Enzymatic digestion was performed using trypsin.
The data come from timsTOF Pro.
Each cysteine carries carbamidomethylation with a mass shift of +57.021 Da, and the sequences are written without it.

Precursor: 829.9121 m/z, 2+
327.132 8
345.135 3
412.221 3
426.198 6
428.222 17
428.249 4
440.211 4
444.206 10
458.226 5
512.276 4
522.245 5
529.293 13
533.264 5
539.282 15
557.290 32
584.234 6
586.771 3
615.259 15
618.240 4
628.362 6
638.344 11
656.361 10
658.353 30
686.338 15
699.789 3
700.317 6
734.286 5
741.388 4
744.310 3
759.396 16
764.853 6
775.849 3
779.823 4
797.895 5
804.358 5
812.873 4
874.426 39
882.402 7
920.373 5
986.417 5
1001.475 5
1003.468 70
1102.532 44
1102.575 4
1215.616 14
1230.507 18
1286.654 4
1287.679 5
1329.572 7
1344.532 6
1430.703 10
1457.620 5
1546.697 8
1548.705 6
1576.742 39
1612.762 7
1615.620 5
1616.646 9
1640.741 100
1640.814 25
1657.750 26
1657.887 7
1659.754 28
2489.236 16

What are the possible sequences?
1. VEGSALVEDTPGESLR: 0.99

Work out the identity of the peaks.
1003.468 -> y9, 1102.532 -> y10, 874.426 -> y8, 557.290 -> b6, 658.353 -> y6, 759.396 -> y7, 539.282 -> b6-18, 1215.616 -> y11, 529.293 -> a6, 638.344 -> b7-18, 1430.703 -> y14, 656.361 -> b7, 444.206 -> b5, 426.198 -> b5-18, 628.362 -> a7, 1001.475 -> b10, 1286.654 -> y12, 741.388 -> y7-18